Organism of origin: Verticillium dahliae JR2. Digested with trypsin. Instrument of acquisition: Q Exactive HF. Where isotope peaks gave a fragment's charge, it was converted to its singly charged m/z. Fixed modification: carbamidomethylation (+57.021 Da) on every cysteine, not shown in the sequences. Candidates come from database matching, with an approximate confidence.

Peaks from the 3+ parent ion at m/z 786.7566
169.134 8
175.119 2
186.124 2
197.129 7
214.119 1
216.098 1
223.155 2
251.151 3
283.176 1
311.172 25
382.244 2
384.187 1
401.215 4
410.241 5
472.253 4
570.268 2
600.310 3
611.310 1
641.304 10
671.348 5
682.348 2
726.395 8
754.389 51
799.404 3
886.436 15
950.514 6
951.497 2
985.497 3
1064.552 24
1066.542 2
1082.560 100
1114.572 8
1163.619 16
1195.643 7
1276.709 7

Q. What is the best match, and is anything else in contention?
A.
1) HLGFDAIPVNVIPVSQAQAPER [0.99]

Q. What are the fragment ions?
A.
175.119: y1
401.215: y3
472.253: y4
600.310: y5
671.348: y6
799.404: y7
886.436: y8
985.497: y9
1082.560: y10
1195.643: y11
251.151: b2
570.268: b5
641.304: b6
754.389: b7
950.514: b9
1064.552: b10
1163.619: b11
1276.709: b12
384.187: y3-NH3
223.155: a2
726.395: a7
169.134: internal PV-CO
186.124: internal VN-CO
197.129: internal PV
214.119: internal VN
216.098: internal SQ
311.172: internal PVN
410.241: internal PVNV

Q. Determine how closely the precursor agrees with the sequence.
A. Calculated m/z 786.7570 implies an error of -0.5 ppm.

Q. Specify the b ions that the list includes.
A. b2, b5, b6, b7, b9, b10, b11 and b12.

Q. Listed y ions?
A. y1, y3, y4, y5, y6, y7, y8, y9, y10 and y11.